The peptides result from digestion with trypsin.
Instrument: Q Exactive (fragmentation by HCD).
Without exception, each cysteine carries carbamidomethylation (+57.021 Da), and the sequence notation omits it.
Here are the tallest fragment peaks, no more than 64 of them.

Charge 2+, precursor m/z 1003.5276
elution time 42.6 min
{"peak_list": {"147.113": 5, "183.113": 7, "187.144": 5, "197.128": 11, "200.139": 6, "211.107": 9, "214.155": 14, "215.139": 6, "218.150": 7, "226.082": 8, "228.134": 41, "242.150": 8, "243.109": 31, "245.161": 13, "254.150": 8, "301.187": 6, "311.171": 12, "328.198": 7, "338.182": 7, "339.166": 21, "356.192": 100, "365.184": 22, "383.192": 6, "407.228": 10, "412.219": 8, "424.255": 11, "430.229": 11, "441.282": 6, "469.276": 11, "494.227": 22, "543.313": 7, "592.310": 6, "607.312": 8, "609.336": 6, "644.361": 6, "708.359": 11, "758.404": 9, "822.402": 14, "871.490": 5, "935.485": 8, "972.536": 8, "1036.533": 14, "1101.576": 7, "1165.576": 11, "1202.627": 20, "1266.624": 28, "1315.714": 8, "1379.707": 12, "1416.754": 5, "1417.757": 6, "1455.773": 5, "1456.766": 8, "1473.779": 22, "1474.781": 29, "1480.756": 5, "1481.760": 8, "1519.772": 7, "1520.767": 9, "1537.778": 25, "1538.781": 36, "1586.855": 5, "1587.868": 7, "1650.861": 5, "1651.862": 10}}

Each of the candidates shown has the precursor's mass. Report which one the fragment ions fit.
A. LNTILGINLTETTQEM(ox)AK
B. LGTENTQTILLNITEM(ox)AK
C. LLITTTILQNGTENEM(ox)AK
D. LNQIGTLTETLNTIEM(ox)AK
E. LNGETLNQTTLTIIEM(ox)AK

D
Matches (b and y ions) = 5 for A, 7 for B, 4 for C, 18 for D and 6 for E.

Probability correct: 99%
Assignments: y1 at 147.113, y2 at 218.150, y3 at 365.184, y4 at 494.227, y5 at 607.312, y6 at 708.359, y7 at 822.402, y8 at 935.485, y9 at 1036.533, y10 at 1165.576, y11 at 1266.624, y12 at 1379.707, y13 at 1480.756, y14 at 1537.778, y15 at 1650.861, b2 at 228.134, b3 at 356.192, b4 at 469.276, y3-64 at 301.187, y4-64 at 430.229, y5-64 at 543.313, y6-64 at 644.361, y7-64 at 758.404, y8-64 at 871.490, y9-64 at 972.536, y10-64 at 1101.576, y11-64 at 1202.627, y12-64 at 1315.714, y13-64 at 1416.754, y14-64 at 1473.779, y14-18 at 1519.772, y15-64 at 1586.855, b2-17 at 211.107, b3-18 at 338.182, b3-17 at 339.166, b6-18 at 609.336, a2 at 200.139, a3 at 328.198, a4 at 441.282, internal TL-28 at 187.144, internal TL-18 at 197.128, internal QI-28 at 214.155, internal TL at 215.139, internal QI at 242.150, internal NQ at 243.109, y13-64+i at 1417.757, y14-64+i at 1474.781, y13+i at 1481.760, y14-18+i at 1520.767, y14+i at 1538.781, y15-64+i at 1587.868, y15+i at 1651.862